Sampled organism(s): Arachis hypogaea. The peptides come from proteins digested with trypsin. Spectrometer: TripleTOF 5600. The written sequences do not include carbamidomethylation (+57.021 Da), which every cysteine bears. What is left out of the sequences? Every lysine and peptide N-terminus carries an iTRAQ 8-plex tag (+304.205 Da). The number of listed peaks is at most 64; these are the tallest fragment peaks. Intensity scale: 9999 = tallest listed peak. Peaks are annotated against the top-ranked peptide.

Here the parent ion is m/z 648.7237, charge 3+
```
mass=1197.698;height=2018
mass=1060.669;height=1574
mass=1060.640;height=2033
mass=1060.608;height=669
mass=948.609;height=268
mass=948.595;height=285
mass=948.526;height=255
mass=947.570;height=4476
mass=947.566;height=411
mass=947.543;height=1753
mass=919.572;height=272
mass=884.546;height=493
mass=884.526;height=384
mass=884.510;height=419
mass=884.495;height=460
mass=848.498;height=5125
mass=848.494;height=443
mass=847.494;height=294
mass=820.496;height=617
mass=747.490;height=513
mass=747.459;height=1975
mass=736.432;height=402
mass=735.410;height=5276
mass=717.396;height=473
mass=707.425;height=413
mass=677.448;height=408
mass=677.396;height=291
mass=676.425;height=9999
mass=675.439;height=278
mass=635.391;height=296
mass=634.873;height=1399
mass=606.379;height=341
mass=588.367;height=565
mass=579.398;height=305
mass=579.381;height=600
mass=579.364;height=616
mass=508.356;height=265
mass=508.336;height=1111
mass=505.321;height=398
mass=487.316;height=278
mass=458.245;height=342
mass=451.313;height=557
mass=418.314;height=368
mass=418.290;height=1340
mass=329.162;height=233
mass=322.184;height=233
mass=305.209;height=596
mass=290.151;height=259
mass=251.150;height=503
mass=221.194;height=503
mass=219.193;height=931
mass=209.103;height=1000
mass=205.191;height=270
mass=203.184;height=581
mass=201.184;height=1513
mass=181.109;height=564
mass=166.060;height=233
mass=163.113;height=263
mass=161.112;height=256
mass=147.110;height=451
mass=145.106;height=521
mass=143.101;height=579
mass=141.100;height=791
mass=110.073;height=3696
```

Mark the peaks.
y1 (451.31); y2 (508.34); y3 (579.38); y4 (676.43); y5 (747.46); y6 (884.53); b1 (418.29); b2 (505.32); b3 (606.38); b4 (735.41); b5 (848.50); b6 (947.57); b7 (1060.67); b8 (1197.70); b9^2 (634.87); b2-H2O (487.32); b3-H2O (588.37); b4-H2O (717.40); a6 (919.57); int HA-CO (181.11); int HA (209.10); int IH (251.15); int IHA (322.18); imm H (110.07); intact tag (305.21)

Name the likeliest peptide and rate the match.
LSTEIVIHAPAGK (99%)

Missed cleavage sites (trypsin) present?
There are none.

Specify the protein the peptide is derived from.
Bet v I/Major latex protein domain-containing protein (Ahy_B08g090134, A0A444XZJ1), residues 7 to 19; it is shared, with other genes numbering 3.

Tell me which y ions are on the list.
y1, y2, y3, y4, y5 and y6.